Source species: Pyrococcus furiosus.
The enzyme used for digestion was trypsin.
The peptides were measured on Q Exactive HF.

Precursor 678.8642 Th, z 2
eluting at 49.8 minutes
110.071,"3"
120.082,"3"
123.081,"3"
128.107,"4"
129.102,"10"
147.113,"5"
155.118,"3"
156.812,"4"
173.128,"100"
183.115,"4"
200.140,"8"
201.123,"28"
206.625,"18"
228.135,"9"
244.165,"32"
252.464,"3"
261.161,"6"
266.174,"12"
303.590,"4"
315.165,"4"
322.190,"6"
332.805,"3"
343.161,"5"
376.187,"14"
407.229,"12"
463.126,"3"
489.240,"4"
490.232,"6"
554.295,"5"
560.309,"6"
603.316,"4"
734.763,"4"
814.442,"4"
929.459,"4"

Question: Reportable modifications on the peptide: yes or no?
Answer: None.

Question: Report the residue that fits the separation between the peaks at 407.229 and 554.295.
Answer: Difference 147.066, in line with phenylalanine (F) (residue mass 147.068).

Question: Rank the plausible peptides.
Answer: TVNLDFLFYPK (near certain, 99%)

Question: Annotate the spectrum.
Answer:
- 120.08: F immonium
- 129.10: y1-H2O
- 147.11: y1
- 173.13: a2
- 183.12: b2-H2O
- 200.14: internal-NL-CO
- 201.12: b2
- 228.14: internal-NL
- 244.17: y2
- 261.16: internal-FL
- 315.17: b3
- 343.16: internal-NLD
- 376.19: internal-LDF
- 407.23: y3
- 490.23: internal-NLDF
- 554.30: y4
- 814.44: y6

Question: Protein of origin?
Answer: acetate--CoA ligase (ADP-forming) (PFDSM3638_01105, A0A5C0XNE9), residues 2 to 12.